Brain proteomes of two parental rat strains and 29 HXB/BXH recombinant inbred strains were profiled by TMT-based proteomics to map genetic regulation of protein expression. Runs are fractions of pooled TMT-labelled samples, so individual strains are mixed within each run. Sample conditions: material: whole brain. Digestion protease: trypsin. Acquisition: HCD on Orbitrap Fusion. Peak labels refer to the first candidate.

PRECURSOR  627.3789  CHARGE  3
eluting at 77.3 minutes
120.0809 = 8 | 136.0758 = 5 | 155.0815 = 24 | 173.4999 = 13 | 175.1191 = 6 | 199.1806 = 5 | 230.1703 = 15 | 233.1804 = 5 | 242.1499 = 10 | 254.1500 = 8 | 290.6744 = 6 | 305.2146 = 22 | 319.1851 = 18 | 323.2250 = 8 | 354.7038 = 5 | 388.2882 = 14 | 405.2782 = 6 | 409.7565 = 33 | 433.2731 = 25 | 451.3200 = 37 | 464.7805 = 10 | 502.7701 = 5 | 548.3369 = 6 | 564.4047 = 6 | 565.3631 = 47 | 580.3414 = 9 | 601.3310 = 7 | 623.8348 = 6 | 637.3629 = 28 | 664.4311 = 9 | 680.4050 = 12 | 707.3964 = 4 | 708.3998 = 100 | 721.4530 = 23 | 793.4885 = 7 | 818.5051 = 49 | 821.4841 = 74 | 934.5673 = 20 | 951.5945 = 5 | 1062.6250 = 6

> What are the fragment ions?
451.3200  y1 +K[TMTpro]
565.3631  y2 +N
664.4311  y3 +V
721.4530  y4 +G
818.5051  y5 +P
409.7565  y5^2
433.2731  b1 +[TMTpro]-Q
580.3414  b2 +F
637.3629  b3 +G
708.3998  b4 +A
821.4841  b5 +L
934.5673  b6 +L
1062.6250  b7 +Q
548.3369  y2-NH3
405.2782  a1
680.4050  a4
793.4885  a5
155.0815  int(PG)
242.1499  int(LQ)
254.1500  int(PGV)
120.0809  imm. F
305.2146  intact tag

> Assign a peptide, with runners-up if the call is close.
  [TMTpro]-QFGALLQPGVNK[TMTpro] (prob. 99%)

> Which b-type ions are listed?
b1, b2, b3, b4, b5, b6 and b7.

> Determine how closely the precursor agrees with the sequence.
The computed m/z is 627.3798; the error is therefore -1.5 ppm.